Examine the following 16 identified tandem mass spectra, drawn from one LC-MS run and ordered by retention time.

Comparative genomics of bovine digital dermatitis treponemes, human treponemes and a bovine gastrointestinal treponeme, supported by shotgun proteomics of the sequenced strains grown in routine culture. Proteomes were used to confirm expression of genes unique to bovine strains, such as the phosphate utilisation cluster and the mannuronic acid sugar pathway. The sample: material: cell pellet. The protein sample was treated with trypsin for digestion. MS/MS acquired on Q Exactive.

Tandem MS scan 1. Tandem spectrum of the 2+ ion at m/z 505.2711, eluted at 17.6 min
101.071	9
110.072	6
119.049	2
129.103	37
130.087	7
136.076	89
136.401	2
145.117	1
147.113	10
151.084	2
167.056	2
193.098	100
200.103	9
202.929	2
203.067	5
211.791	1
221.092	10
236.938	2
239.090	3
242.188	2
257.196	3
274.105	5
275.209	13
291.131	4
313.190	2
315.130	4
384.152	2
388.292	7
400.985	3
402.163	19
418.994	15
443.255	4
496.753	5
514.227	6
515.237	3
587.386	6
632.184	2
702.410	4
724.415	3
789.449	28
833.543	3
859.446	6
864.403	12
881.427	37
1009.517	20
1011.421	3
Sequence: GYSDAQIKK
Match confidence: high
Modified residues: none; Theoretical neutral mass: 1008.5240 Da; Bonds covered: 6 of 8; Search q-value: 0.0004
Explained peaks: 101.071 Q immonium, 129.103 y1-H2O+, 130.087 y1-NH3+, 136.076 Y immonium, 147.113 y1+, 193.098 a2+, 200.103 int(AQ), 203.067 int(SD), 221.092 b2+, 242.188 int(IK), 257.196 y2-H2O+, 274.105 int(SDA), 275.209 y2+, 313.190 int(AQI), 315.130 int(DAQ), 388.292 y3+, 402.163 int(SDAQ), 496.753 parent-NH3++, 587.386 y5+, 702.410 y6+, 789.449 y7+

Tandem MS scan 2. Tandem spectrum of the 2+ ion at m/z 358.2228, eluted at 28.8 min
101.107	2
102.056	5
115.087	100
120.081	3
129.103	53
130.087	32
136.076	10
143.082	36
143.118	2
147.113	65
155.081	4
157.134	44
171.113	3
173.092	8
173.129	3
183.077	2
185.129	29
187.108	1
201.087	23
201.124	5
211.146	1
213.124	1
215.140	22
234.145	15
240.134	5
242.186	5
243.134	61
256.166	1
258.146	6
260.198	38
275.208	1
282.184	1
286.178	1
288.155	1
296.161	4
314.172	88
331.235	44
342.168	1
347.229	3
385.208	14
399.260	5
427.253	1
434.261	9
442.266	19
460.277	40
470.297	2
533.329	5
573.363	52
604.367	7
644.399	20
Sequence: AALEALK
Match confidence: high
Modified residues: none; Theoretical neutral mass: 714.4276 Da; Bonds covered: 6 of 6; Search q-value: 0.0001
Explained peaks: 101.107 K immonium, 102.056 E immonium, 115.087 a2+, 129.103 y1-H2O+, 130.087 y1-NH3+, 143.082 b2+, 147.113 y1+, 157.134 int(AL-CO), 173.092 int(EA-CO), 183.077 int(EA-H2O), 185.129 int(AL), 201.087 int(EA), 215.140 int(LE-CO), 242.186 y2-H2O+, 243.134 int(LE), 256.166 b3+, 260.198 y2+, 296.161 int(ALE-H2O), 314.172 int(ALE), 331.235 y3+, 385.208 b4+, 427.253 int(LEAL), 442.266 y4-H2O+, 460.277 y4+, 573.363 y5+, 644.399 y6+

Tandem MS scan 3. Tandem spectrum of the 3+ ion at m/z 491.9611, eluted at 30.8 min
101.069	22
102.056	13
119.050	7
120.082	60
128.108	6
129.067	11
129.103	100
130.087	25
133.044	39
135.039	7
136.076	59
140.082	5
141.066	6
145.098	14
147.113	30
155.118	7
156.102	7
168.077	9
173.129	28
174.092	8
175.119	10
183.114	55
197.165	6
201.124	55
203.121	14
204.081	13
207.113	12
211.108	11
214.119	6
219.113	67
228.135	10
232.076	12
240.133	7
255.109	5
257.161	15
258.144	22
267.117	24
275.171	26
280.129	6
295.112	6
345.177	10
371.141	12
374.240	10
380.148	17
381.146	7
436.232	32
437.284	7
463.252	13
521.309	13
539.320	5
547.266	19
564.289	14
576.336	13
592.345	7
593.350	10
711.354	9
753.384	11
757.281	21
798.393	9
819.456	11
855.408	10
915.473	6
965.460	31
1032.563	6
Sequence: KLTVNVDKISASAK
Match confidence: fairly high
Modified residues: none; Theoretical neutral mass: 1472.8562 Da; Bonds covered: 5 of 13; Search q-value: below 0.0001
Explained peaks: 129.103 y1-H2O+, 130.087 y1-NH3+, 147.113 y1+, 201.124 y2-NH3+, 463.252 y5+, 539.320 b5-NH3+, 576.336 y6+, 819.456 y8+, 1032.563 y10+

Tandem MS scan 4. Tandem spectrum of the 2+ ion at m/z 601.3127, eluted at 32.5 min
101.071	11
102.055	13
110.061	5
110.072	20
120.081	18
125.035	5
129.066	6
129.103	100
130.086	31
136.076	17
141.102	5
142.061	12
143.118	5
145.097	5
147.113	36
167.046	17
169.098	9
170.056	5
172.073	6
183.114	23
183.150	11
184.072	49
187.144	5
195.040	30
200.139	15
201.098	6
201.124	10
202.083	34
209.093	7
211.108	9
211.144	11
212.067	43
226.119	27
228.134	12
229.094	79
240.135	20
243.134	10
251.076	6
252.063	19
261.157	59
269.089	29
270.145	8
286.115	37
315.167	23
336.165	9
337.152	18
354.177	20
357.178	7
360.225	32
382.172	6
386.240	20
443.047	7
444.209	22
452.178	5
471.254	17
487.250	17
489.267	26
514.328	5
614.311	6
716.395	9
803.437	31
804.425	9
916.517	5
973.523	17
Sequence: NNGLSNIEVNK
Match confidence: high
Modified residues: none; Theoretical neutral mass: 1200.6099 Da; Bonds covered: 8 of 10; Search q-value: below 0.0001
Explained peaks: 102.055 E immonium, 129.103 y1-H2O+, 130.086 y1-NH3+, 147.113 y1+, 201.098 a2+, 212.067 b2-NH3+, 229.094 b2+, 261.157 y2+, 269.089 b3-NH3+, 286.115 b3+, 315.167 int(LSN), 357.178 int(NIE), 360.225 y3+, 382.172 b4-NH3+, 444.209 int(SNIE), 471.254 y4-H2O+, 489.267 y4+, 716.395 y6+, 803.437 y7+, 916.517 y8+, 973.523 y9+

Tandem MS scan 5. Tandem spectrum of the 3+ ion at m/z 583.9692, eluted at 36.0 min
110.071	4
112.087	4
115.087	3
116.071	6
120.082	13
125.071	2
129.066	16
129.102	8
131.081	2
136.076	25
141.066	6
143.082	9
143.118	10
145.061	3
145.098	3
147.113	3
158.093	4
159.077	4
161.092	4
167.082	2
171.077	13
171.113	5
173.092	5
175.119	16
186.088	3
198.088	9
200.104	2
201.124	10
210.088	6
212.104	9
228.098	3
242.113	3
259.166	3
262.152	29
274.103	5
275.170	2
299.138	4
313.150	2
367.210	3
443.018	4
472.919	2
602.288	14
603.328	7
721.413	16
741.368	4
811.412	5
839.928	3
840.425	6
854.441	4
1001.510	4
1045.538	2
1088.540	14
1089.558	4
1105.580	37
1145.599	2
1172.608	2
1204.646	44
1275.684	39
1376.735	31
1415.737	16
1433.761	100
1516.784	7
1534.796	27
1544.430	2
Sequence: AGSTGTAVSFIRPNESR
Match confidence: high
Modified residues: none; Theoretical neutral mass: 1748.8806 Da; Bonds covered: 11 of 16; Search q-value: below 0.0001
Explained peaks: 112.087 R-NH3 immonium, 120.082 F immonium, 129.066 b2+, 131.081 int(TG-CO), 141.066 int(TG-H2O), 143.118 int(AV-CO), 145.061 int(GS), 145.098 int(TA-CO), 158.093 y1-NH3+, 159.077 int(TG), 171.113 int(AV), 173.092 int(TA), 175.119 y1+, 198.088 b3-H2O+, 212.104 int(PN), 262.152 y2+, 299.138 b4-H2O+, 602.288 y5+, 741.368 y6-NH3+, 811.412 y15++, 839.928 y16++, 854.441 y7-NH3+, 1001.510 y8-NH3+, 1088.540 y9-NH3+, 1105.580 y9+, 1204.646 y10+, 1275.684 y11+, 1376.735 y12+, 1415.737 y13-H2O+, 1433.761 y13+, 1516.784 y14-H2O+, 1534.796 y14+

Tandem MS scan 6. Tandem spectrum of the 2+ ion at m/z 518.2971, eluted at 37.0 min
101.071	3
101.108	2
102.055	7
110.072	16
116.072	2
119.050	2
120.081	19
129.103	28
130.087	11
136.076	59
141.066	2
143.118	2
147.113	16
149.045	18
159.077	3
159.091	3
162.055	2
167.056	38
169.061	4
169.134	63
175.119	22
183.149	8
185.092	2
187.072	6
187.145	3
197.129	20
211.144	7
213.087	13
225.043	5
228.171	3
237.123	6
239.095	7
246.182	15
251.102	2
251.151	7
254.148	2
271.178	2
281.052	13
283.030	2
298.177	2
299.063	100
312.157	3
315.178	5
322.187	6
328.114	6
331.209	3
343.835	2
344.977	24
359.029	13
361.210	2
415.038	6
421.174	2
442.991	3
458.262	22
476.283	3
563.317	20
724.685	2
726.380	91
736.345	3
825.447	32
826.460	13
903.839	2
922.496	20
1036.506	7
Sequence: IPVYSSTIR
Match confidence: high
Modified residues: none; Theoretical neutral mass: 1034.5760 Da; Bonds covered: 6 of 8; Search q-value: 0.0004
Explained peaks: 136.076 Y immonium, 175.119 y1+, 183.149 a2+, 211.144 b2+, 271.178 y2-NH3+, 476.283 y4+, 563.317 y5+, 726.380 y6+, 825.447 y7+, 922.496 y8+

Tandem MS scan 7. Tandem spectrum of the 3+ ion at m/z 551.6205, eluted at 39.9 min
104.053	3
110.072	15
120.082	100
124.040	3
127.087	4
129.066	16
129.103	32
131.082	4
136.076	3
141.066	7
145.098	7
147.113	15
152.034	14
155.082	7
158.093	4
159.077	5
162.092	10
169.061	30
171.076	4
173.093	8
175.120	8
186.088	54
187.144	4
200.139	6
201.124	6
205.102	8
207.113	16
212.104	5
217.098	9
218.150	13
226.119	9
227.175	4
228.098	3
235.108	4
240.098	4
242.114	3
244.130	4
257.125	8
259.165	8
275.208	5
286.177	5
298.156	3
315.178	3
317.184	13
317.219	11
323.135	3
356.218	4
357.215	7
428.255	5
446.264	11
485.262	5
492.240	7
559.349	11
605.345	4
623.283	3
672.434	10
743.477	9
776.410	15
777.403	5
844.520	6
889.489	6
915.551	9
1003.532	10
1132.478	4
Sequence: FSATSGVNLGNGSWKK
Match confidence: fairly high
Modified residues: none; Theoretical neutral mass: 1651.8318 Da; Bonds covered: 7 of 15; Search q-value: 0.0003
Explained peaks: 120.082 F immonium, 129.103 y1-H2O+, 147.113 y1+, 207.113 a2+, 217.098 b2-H2O+, 226.119 int(SGV-H2O), 235.108 b2+, 244.130 int(SGV), 275.208 y2+, 605.345 y5+, 776.410 y7+, 889.489 y8+, 1003.532 y9+
Likely co-fragmented peptide: GQATALIEVAK (2+), giving 186.088 b2+, 218.150 y2+, 257.125 b3+, 317.219 y3+, 446.264 y4+, 559.349 y5+, 672.434 y6+, 844.520 y8+, 915.551 y9+

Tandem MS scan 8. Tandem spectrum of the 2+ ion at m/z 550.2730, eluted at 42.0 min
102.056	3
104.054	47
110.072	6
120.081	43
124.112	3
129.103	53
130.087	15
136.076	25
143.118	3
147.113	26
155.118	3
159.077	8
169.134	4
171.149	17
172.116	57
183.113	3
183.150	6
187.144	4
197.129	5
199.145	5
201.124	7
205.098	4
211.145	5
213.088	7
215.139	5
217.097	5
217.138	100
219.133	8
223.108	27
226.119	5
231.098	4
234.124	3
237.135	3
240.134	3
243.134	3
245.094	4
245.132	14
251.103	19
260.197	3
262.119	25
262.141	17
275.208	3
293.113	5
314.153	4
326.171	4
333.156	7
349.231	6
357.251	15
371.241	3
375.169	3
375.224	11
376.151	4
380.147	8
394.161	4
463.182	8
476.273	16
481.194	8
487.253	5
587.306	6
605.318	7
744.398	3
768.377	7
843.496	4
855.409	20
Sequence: MLSYETLDK
Match confidence: high
Modified residues: none; Theoretical neutral mass: 1098.5267 Da; Bonds covered: 7 of 8; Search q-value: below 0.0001
Explained peaks: 102.056 E immonium, 104.054 M immonium, 129.103 y1-H2O+, 130.087 y1-NH3+, 136.076 Y immonium, 147.113 y1+, 183.113 int(LS-H2O), 187.144 int(TL-CO), 197.129 int(TL-H2O), 201.124 int(LS), 213.088 int(ET-H2O), 215.139 int(TL), 217.138 a2+, 223.108 int(SY-CO), 231.098 int(ET), 245.132 b2+, 251.103 int(SY), 262.141 y2+, 293.113 int(YE), 314.153 b3-H2O+, 375.224 y3+, 376.151 int(YET-H2O), 380.147 int(SYE), 394.161 int(YET), 476.273 y4+, 481.194 int(SYET), 587.306 y5-H2O+, 605.318 y5+, 768.377 y6+, 855.409 y7+

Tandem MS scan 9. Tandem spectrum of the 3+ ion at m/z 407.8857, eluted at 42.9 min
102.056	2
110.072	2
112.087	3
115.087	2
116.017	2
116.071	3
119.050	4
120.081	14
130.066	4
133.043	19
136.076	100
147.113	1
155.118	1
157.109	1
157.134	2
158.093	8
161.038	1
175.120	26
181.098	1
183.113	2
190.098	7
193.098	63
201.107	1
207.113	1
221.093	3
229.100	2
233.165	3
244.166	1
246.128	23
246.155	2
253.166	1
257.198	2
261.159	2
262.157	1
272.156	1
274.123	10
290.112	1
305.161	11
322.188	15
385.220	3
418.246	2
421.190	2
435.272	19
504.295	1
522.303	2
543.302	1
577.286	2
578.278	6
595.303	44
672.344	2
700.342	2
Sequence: LRDWELYAR
Match confidence: fairly high
Modified residues: none; Theoretical neutral mass: 1220.6302 Da; Bonds covered: 4 of 8; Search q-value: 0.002
Explained peaks: 102.056 E immonium, 112.087 R-NH3 immonium, 136.076 Y immonium, 157.109 y1-H2O+, 158.093 y1-NH3+, 175.120 y1+, 246.155 y2+, 253.166 b2-NH3+, 385.220 b3+, 504.295 y4-H2O+, 522.303 y4+, 672.344 a5+, 700.342 b5+

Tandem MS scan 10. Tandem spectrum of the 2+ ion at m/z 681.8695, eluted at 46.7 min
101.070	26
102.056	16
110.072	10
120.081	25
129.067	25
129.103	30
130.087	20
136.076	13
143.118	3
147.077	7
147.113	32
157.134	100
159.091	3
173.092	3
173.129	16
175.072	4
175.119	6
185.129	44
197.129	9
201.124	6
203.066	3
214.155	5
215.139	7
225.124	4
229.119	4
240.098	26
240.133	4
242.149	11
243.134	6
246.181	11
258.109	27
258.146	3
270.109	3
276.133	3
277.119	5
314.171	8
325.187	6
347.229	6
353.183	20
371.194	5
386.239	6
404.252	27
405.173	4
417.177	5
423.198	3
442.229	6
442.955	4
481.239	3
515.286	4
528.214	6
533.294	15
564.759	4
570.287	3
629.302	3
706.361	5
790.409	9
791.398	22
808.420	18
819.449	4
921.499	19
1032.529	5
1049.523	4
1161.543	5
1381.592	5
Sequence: ALEQIQFEGTVK
Match confidence: high
Modified residues: none; Theoretical neutral mass: 1361.7191 Da; Bonds covered: 9 of 11; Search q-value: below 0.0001
Explained peaks: 101.070 Q immonium, 102.056 E immonium, 120.081 F immonium, 129.103 y1-H2O+, 130.087 y1-NH3+, 147.113 y1+, 157.134 a2+, 173.129 int(TV-CO), 185.129 b2+, 201.124 int(TV), 214.155 int(QI-CO), 215.139 int(LE-CO), 225.124 int(LE-H2O), 240.098 int(EQ-H2O), 240.133 int(GTV-H2O), 242.149 int(QI), 243.134 int(LE), 246.181 y2+, 258.109 int(EQ), 258.146 int(GTV), 276.133 int(QF), 277.119 int(FE), 314.171 b3+, 347.229 y3+, 353.183 int(LEQ-H2O), 371.194 int(LEQ), 386.239 y4-H2O+, 404.252 y4+, 442.229 b4+, 515.286 y5-H2O+, 533.294 y5+, 790.409 y7-H2O+, 791.398 y7-NH3+, 808.420 y7+, 921.499 y8+, 1032.529 y9-NH3+

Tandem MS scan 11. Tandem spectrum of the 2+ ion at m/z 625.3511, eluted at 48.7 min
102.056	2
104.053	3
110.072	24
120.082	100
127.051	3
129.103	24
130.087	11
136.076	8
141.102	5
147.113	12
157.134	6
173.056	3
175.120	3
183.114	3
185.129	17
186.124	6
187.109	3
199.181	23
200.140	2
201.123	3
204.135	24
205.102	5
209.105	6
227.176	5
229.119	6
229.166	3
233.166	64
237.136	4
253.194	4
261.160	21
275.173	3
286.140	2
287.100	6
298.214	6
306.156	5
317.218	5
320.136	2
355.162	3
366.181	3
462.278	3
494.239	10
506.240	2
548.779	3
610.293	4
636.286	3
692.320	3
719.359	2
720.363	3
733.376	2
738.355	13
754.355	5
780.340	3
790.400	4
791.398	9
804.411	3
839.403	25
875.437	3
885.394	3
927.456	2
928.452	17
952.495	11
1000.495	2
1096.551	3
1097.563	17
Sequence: IAIITGASSGFGR
Match confidence: high
Modified residues: none; Theoretical neutral mass: 1248.6826 Da; Bonds covered: 6 of 12; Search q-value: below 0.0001
Explained peaks: 120.082 F immonium, 157.134 a2+, 175.120 y1+, 185.129 b2+, 298.214 b3+, 506.240 y5-NH3+, 610.293 y6+, 738.355 y8+, 839.403 y9+, 952.495 y10+
Likely co-fragmented peptide: VHEQPYMIAATDLEGAK (3+), giving 147.113 y1+, 237.136 b2+, 275.173 y3+, 366.181 b3+, 494.239 b4+, 733.376 y7+, 754.355 b6+, 804.411 y8+, 885.394 b7+

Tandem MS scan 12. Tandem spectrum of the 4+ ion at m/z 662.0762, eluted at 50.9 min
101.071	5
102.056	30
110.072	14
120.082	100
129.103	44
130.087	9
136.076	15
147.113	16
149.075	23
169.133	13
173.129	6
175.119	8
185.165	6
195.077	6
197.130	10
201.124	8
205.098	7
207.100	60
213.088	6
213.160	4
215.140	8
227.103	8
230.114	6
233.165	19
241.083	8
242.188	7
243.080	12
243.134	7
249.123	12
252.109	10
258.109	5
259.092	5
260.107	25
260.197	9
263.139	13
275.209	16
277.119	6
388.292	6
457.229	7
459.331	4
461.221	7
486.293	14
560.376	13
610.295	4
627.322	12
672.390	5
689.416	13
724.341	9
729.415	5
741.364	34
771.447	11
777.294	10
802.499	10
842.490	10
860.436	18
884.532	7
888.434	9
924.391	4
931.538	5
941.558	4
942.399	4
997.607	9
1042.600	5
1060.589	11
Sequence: MQEFEEGVHNPTSVEELETAIKK
Match confidence: fairly high
Modified residues: none; Theoretical neutral mass: 2644.2690 Da; Bonds covered: 10 of 22; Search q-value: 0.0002
Explained peaks: 101.071 Q immonium, 102.056 E immonium, 110.072 H immonium, 120.082 F immonium, 129.103 y1-H2O+, 130.087 y1-NH3+, 147.113 y1+, 243.080 b2-NH3+, 260.107 b2+, 275.209 y2+, 388.292 y3+, 459.331 y4+, 560.376 y5+, 672.390 y6-NH3+, 689.416 y6+, 802.499 y7+, 931.538 y8+, 1060.589 y9+

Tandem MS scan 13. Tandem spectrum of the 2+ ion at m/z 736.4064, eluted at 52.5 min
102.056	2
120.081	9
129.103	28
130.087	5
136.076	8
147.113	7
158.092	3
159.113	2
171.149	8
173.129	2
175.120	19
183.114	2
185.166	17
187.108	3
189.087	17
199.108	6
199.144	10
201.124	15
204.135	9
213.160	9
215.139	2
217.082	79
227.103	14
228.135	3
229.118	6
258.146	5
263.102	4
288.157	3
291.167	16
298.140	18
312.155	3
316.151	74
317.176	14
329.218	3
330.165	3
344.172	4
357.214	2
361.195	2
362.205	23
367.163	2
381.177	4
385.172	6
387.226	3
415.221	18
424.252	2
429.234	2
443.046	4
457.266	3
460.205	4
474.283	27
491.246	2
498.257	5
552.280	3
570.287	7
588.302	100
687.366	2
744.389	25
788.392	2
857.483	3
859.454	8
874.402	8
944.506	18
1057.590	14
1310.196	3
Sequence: SEVVISLGVPEASGK
Match confidence: high
Modified residues: none; Theoretical neutral mass: 1470.7930 Da; Bonds covered: 12 of 14; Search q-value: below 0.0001
Explained peaks: 102.056 E immonium, 129.103 y1-H2O+, 130.087 y1-NH3+, 147.113 y1+, 171.149 int(VV-CO), 173.129 int(IS-CO), 183.114 int(IS-H2O), 185.166 int(VI-CO), 187.108 y2-NH3+, 189.087 a2+, 199.108 int(PE-CO), 199.144 int(VV), 201.124 int(IS), 204.135 y2+, 213.160 int(VI), 217.082 b2+, 227.103 int(PE), 229.118 int(EV), 258.146 int(SLG), 288.157 a3+, 291.167 y3+, 298.140 b3-H2O+, 316.151 b3+, 357.214 int(SLGV), 362.205 y4+, 385.172 int(PEAS), 387.226 a4+, 415.221 b4+, 491.246 y5+, 570.287 y6-H2O+, 588.302 y6+, 687.366 y7+, 744.389 y8+, 944.506 y10+, 1057.590 y11+

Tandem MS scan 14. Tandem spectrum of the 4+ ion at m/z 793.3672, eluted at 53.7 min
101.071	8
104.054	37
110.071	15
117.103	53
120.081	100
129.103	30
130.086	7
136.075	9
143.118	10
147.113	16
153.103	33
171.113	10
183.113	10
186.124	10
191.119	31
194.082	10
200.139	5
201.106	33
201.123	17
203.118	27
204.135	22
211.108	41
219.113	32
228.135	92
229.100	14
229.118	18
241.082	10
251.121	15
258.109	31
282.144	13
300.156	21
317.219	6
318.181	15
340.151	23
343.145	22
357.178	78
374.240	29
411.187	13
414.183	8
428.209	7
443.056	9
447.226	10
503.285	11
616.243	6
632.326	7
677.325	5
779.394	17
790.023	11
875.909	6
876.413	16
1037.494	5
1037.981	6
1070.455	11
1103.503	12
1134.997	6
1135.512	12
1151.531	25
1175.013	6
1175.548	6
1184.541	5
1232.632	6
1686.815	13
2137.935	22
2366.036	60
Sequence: VQEVAFMPMNASDGPHYGANM(+15.99)KFEEGLGK
Match confidence: fairly high
Modified residues: oxidation on M21; Theoretical neutral mass: 3169.4307 Da; Bonds covered: 12 of 28; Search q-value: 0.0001
Explained peaks: 101.071 Q immonium, 104.054 M immonium, 110.071 H immonium, 120.081 F immonium, 129.103 y1-H2O+, 130.086 y1-NH3+, 136.075 Y immonium, 143.118 int(VA-CO), 147.113 y1+, 171.113 int(VA), 186.124 y2-H2O+, 191.119 int(AF-CO), 200.139 a2+, 201.106 int(MP-CO), 201.123 int(EV-CO), 204.135 y2+, 211.108 b2-NH3+, 219.113 int(AF), 228.135 b2+, 229.100 int(MP), 229.118 int(EV), 258.109 int(QE), 282.144 int(EVA-H2O), 300.156 int(EVA), 317.219 y3+, 318.181 int(VAF), 340.151 b3-NH3+, 343.145 int(PMN), 357.178 b3+, 374.240 y4+, 414.183 int(PMNA), 447.226 int(EVAF), 503.285 y5+, 616.243 int(PMNASD), 632.326 y6+, 779.394 y7+, 875.909 y16++, 1037.494 y9-NH3+, 1134.997 y21++, 1151.531 y10-NH3+, 1175.013 y22-NH3++, 1232.632 y12-CH4SO+, 2366.036 y22+

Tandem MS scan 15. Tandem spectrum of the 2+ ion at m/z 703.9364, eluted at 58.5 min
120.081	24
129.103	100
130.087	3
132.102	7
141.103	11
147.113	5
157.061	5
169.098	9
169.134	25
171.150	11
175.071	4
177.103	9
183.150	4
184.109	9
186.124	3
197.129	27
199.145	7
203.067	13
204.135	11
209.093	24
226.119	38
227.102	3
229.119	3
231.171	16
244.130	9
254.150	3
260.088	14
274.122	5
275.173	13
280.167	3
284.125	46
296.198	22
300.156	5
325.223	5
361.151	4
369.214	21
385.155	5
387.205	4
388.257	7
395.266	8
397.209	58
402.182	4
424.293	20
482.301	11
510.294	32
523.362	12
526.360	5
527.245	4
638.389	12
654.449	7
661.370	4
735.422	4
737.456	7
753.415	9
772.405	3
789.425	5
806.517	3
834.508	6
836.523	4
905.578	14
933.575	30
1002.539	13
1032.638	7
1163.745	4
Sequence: DKPADLIKPVVVI
Match confidence: fairly high
Modified residues: none; Theoretical neutral mass: 1405.8545 Da; Bonds covered: 6 of 12; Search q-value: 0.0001
Explained peaks: 132.102 y1+, 226.119 b2-H2O+, 227.102 b2-NH3+, 231.171 y2+, 244.130 b2+, 526.360 y5+, 527.245 b5+, 638.389 b12++, 654.449 y6+, 753.415 b7+, 1163.745 y11+
Likely co-fragmented peptide: SDGFGGVQC(+57.02)LLAGK (2+), giving 147.113 y1+, 203.067 b2+, 204.135 y2+, 260.088 b3+, 275.173 y3+, 388.257 y4+, 661.370 y6+, 789.425 y7+, 1002.539 y10+

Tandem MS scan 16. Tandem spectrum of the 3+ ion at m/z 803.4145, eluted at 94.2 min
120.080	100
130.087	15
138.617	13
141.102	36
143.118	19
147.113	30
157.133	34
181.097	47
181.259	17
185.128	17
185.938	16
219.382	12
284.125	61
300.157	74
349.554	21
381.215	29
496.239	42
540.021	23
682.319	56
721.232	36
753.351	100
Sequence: ALDLTGLPTLPADMFVAWDSFK
Match confidence: fairly high
Modified residues: none; Theoretical neutral mass: 2407.2134 Da; Bonds covered: 7 of 21; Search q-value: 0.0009
Explained peaks: 120.080 F immonium, 130.087 y1-NH3+, 147.113 y1+, 157.133 a2+, 185.128 b2+, 284.125 int(PAD), 300.157 b3+, 381.215 y3+, 496.239 y4+, 682.319 y5+, 753.351 y6+